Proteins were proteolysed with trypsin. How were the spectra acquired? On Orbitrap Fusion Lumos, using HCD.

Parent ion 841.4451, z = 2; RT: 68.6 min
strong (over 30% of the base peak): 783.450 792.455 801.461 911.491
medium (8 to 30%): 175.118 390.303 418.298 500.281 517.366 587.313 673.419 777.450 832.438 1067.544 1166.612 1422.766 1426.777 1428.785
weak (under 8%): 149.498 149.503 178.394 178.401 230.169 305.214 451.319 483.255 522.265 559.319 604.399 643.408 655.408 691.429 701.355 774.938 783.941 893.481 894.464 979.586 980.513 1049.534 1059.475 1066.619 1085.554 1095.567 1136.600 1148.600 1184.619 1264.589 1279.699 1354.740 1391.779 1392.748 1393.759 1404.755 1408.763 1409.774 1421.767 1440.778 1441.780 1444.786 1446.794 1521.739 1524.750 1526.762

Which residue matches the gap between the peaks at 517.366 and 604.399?
Subtraction gives 87.033, which matches the residue mass of serine (S) (87.032).

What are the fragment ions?
m/z 792.455: p-98^2+
m/z 911.491: y8
m/z 673.419: b4-98
m/z 418.298: b1
m/z 175.118: y1
m/z 517.366: b2
m/z 1166.612: y11-98
m/z 587.313: y5
m/z 390.303: a1
m/z 1067.544: y10-98
m/z 500.281: y4
m/z 832.438: p-18^2+
m/z 701.355: y6
m/z 305.214: tag ion
m/z 1264.589: y11
m/z 893.481: y8-18
m/z 604.399: b3
m/z 483.255: y4-17
m/z 980.513: y9-98
m/z 894.464: y8-17
m/z 1393.759: b10 isotope
m/z 1095.567: b7
m/z 1392.748: b10

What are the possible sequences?
[+304.2071]-IVSS[+79.9663]PLNSPLDR
How sure: secure

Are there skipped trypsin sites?
No missed cleavages.

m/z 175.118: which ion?
That's y1 at m/z 175.118, in other words the last residue (R), charge 1+.

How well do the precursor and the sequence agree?
Against the calculated m/z of 841.4459, the error is -0.9 ppm.

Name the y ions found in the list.
y1, y4, y5, y6, y8 and y11.